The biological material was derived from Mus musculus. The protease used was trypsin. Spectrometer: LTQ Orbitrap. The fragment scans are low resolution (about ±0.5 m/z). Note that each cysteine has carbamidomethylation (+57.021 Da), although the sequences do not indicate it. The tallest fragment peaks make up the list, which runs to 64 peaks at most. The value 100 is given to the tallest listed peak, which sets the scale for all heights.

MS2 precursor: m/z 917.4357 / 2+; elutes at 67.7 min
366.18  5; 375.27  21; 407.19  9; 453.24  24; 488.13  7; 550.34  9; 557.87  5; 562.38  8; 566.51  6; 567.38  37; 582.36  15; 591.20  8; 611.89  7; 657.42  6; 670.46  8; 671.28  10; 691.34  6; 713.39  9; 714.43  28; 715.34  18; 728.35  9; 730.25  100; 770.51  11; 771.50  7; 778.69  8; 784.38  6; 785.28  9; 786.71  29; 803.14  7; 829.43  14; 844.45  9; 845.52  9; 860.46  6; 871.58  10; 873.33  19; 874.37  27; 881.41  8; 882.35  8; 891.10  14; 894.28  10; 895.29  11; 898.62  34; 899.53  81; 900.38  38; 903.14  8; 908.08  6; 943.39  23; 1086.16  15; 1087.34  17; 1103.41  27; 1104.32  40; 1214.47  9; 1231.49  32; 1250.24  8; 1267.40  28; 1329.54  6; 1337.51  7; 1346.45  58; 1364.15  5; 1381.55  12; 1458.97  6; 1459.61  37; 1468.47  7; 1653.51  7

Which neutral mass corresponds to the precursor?
The value is 1832.857 Da, the product of (m/z − 1.00728) and 2.

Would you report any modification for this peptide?
Yes, this peptide has a heavy SILAC label on R15.

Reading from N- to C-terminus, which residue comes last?
The residue is arginine (R).

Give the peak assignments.
* 730.25 = y6
* 1346.45 = y11
* 1104.32 = b9
* 1459.61 = y12
* 567.38 = y5
* 1231.49 = y10
* 786.71 = y13(2+)
* 714.43 = b6-NH3
* 1267.40 = b10
* 1103.41 = y9
* 874.37 = b7-NH3
* 453.24 = y4
* 943.39 = y8
* 375.27 = b3
* 873.33 = b7-H2O
* 1087.34 = b9-NH3
* 829.43 = y7
* 891.10 = b7
* 1381.55 = b11
* 713.39 = b6-H2O or y6-NH3
* 550.34 = y5-NH3
* 1214.47 = y10-NH3
* 1653.51 = b14
* 1468.47 = b12
* 488.13 = b4
* 860.46 = y14(2+)
* 1329.54 = y11-NH3
* 366.18 = y3

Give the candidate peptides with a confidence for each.
NFILDQCNVYNSGQR(+6)
Probability correct: 0.99

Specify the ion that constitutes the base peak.
The peak at m/z 730.25 belongs to y6, i.e. the last 6 residues (YNSGQR), charge 1+.